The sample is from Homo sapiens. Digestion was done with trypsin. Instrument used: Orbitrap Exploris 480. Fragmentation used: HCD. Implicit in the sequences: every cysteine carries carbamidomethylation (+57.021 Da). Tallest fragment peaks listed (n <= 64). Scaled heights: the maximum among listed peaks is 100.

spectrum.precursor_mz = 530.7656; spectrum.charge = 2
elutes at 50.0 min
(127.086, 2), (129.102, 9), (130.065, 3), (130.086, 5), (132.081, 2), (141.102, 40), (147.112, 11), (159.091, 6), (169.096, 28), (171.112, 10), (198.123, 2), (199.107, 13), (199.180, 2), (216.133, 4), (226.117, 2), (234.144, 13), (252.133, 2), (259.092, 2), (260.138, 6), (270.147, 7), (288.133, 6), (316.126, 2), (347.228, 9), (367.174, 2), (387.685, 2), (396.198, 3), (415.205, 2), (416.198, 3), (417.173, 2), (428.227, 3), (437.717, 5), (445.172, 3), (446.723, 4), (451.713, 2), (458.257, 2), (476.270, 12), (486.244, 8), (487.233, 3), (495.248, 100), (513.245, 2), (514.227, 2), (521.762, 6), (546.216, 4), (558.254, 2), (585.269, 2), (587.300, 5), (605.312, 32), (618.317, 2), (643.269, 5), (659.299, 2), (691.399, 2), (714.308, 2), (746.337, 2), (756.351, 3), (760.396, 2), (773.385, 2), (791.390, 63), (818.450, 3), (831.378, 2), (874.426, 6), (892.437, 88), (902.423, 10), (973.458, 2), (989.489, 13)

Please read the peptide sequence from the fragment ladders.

The precursor appears at m/z 530.7656 with charge 2+; its neutral mass is 1059.517 Da.

Here is the y series, read from the C-terminus and starting from water plus a proton (19.018):
y1 147.112: +128.094 = K
y2 234.144: +87.032 = S
y3 347.228: +113.084 = L/I
y4 476.270: +129.042 = E
y5 605.312: +129.042 = E
y6 791.390: +186.078 = W
y7 892.437: +101.047 = T
y8 989.489: +97.052 = P
Remainder from the last y ion to MH+: 71.03 = A

b series, read from the N-terminus, beginning at a proton (1.007):
b2 169.096: +168.089 = tentatively A + P, order unknown
b3 270.147: +101.051 = T
b5 585.269: +315.122 = tentatively E + W, order unknown
b6 714.308: +129.039 = E
Whole peptide (MH+, less water) minus the last b ion: 328.21 = an unassigned stretch

Peptide match APTWEELSK; calc. mass 1059.524 Da. The mass differences alone cannot distinguish L from I.

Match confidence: 0.99
Peak labels:
y8 2+	495.25
y7	892.44
y6	791.39
a2	141.10
y5	605.31
b2	169.10
int PT	199.11
y2	234.14
y8	989.49
y4	476.27
y1	147.11
int PT-CO	171.11
y3	347.23
y1-H2O	129.10
y8-H2O 2+	486.24
b3	270.15
y7-H2O	874.43
int TW-CO	260.14
precursor-H2O 2+	521.76
imm. W	159.09
int TW	288.13
y5-H2O	587.30
y7-H2O 2+	437.72
y1-NH3	130.09
int PTWEE	643.27
int TWEE	546.22
y7 2+	446.72
y2-H2O	216.13
int WEE	445.17
int PTWEEL	756.35
y6 2+	396.20
b6	714.31
int PTWE	514.23
y4-H2O	458.26
y6-NH3 2+	387.69
b3-H2O	252.13
int EE	259.09
b5	585.27
int WE	316.13
int TWE	417.17
y6-H2O	773.39
int WEEL	558.25